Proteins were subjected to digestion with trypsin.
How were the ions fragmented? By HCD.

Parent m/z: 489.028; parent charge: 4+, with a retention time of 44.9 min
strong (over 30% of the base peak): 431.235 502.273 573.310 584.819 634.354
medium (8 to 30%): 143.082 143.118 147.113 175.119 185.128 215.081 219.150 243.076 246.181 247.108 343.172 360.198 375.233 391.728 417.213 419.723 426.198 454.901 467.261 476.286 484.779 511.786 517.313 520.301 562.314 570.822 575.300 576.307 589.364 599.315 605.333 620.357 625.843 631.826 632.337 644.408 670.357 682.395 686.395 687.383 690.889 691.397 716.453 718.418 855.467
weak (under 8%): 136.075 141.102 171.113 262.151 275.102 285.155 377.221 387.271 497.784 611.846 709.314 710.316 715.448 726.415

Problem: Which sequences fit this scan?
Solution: RAELEAK(cam)LAEVLAAANAR
Certainty: 0.90

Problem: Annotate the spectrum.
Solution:
* 143.082 = internal AA
* 175.119 = y1
* 185.128 = internal LA
* 343.172 = y3-NH3
* 360.198 = y3
* 419.723 = b7-NH3++
* 431.235 = y4
* 484.779 = b8++
* 502.273 = y5
* 511.786 = b9-NH3++
* 520.301 = b9++
* 573.310 = y6
* 576.307 = b10-NH3++
* 584.819 = b10++
* 599.315 = b5
* 625.843 = b11-NH3++
* 634.354 = b11++
* 670.357 = b6
* 686.395 = y7
* 690.889 = b12++
* 691.397 = b12++ M+1
* 726.415 = b13++
* 855.467 = b7